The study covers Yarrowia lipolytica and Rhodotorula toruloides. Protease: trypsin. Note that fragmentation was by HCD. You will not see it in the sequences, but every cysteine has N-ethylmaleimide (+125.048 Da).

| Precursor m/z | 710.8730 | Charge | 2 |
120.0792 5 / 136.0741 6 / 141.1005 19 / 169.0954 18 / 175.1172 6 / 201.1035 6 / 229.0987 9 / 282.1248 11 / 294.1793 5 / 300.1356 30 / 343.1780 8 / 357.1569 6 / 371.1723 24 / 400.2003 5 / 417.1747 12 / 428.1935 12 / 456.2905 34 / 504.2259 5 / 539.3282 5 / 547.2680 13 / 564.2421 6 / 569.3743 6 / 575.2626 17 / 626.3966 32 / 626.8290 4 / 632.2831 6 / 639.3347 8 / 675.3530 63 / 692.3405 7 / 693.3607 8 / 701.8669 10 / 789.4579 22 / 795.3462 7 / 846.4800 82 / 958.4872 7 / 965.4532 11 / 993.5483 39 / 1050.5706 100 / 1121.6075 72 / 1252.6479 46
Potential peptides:
1. APMAGFGYGLPIAR (secure, 99%)
Chemical formula: C66H101N17O16S
Cleavages seen: 11 of 13
Precursor neutral mass: 1419.731 Da
Order not shown by the fragments: P11-A13
Annotated peaks:
| m/z | ion |
|---|---|
| 1050.57 | y_10 |
| 846.48 | y_8 |
| 1121.61 | y_11 |
| 675.35 | y_13^2 |
| 1252.65 | y_12 |
| 993.55 | y_9 |
| 456.29 | y_4 |
| 626.40 | y_6 |
| 300.14 | b_3 |
| 371.17 | b_4 |
| 789.46 | y_7 |
| 141.10 | a_2 |
| 169.10 | b_2 |
| 575.26 | b_6 |
| 547.27 | a_6 |
| 428.19 | b_5 |
| 282.12 | b_3-H2O |
| 965.45 | b_10 |
| 701.87 | parent-H2O^2 |
| 229.10 | int(PM) |
| 343.18 | a_4 |
| 795.35 | b_8 |
| 201.10 | int(PM-CO) |
| 569.37 | y_5 |
| 175.12 | y_1 |
| 136.07 | immonium Y |
| 357.16 | int(PMAG) |
| 632.28 | b_7 |
| 400.20 | a_5 |
| 120.08 | immonium F |
| 504.23 | int(PMAGF) |
| 626.83 | y_12^2 |